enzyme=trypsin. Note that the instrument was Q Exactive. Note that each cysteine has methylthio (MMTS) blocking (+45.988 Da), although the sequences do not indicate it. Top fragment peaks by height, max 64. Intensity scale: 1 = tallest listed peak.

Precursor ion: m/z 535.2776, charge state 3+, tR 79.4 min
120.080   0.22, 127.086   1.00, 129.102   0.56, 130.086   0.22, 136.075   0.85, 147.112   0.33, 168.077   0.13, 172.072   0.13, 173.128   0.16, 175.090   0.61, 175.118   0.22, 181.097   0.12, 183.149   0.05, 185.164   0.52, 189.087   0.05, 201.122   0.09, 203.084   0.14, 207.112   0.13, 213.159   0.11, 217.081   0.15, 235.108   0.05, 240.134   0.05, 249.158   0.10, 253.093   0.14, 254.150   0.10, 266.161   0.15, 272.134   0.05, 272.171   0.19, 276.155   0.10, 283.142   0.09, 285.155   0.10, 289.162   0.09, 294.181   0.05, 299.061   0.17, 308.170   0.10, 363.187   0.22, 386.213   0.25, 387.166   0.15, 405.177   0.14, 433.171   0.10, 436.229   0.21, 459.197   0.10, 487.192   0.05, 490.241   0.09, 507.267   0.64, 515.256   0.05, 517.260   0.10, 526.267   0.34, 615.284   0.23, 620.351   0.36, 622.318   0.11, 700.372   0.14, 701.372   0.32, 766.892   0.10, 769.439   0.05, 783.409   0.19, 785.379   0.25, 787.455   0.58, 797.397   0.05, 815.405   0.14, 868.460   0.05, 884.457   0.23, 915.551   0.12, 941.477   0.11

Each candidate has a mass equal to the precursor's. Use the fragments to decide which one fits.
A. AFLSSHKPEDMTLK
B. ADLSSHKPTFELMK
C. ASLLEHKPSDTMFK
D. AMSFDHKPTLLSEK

AMSFDHKPTLLSEK (D).

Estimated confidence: almost certain, 99%
Peak annotations: y1 +K = 147.11, y2 +E = 276.16, y3 +S = 363.19, y7 = 787.46, y8 +K = 915.55, y12 2+ = 701.37, y13 2+ +M = 766.89, b2 +AM = 203.08, y1-H2O = 129.10, y1-NH3 = 130.09, y7-H2O = 769.44, a2 = 175.09, int. SFDH = 487.19, F immonium = 120.08